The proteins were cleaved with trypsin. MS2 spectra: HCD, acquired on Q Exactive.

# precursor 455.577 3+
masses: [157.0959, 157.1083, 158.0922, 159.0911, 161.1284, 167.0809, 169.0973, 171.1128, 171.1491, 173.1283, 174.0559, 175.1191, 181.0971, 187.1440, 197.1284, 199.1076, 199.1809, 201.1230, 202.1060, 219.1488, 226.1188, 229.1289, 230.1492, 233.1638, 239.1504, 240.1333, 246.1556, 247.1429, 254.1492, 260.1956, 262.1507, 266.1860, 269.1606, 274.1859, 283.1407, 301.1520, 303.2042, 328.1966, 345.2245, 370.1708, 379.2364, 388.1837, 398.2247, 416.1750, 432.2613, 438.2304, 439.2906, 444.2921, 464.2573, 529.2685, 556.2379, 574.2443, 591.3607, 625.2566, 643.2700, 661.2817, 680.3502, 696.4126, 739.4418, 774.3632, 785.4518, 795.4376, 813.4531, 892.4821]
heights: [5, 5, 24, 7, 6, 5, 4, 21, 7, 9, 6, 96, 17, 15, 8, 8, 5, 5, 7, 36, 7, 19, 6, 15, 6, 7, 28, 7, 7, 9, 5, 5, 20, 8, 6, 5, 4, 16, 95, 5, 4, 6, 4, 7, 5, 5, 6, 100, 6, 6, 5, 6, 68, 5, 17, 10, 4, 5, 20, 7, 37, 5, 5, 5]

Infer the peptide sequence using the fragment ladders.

With m/z 455.577 and charge 3+, the precursor has a neutral mass of 1363.709 Da.

From a start of water plus a proton (19.018), the y ions read from the C-terminal end:
y1 175.1191: +156.1013 = R
y2 246.1556: +71.0365 = A
y3 345.2245: +99.0689 = V
y4 444.2921: +99.0676 = V
y5 591.3607: +147.0686 = F
Intact peptide (MH+) less the final y ion: 773.36 = an unresolved gap

b series read N-terminus first; origin at a proton (1.007):
b ion 301.1520: +300.1447 = an unresolved gap
b ion 416.1750: +115.0230 = D
b ion 574.2443: +158.0693 = maybe A + S, or G + T; order not shown
b ion 661.2817: +87.0374 = S
b ion 774.3632: +113.0815 = L/I

What the steps support is [gap 300.1447]D[gap 158.0693]SLFVVAR; they leave the rest open. Leu and Ile weigh the same, so both are written L.

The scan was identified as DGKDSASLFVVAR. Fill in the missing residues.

DGK accounts for the 300.1447 gap (calc. 300.143).
SA accounts for the 158.0693 gap (calc. 158.069).
Total: 1363.710 Da calculated, 1363.709 Da from the precursor.

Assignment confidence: 99%
Marked peaks: 175.1191 = y1+, 246.1556 = y2+, 345.2245 = y3+, 444.2921 = y4+, 591.3607 = y5+, 398.2247 = y11+++, 301.1520 = b3+, 416.1750 = b4+, 574.2443 = b6+, 661.2817 = b7+, 774.3632 = b8+, 157.1083 = y1-H2O+, 158.0922 = y1-NH3+, 229.1289 = y2-NH3+, 328.1966 = y3-NH3+, 283.1407 = b3-H2O+, 556.2379 = b6-H2O+, 643.2700 = b7-H2O+, 388.1837 = a4+, 171.1128 = int(VA), 173.1283 = int(SL-CO), 201.1230 = int(SL), 219.1488 = int(FV-CO), 247.1429 = int(FV)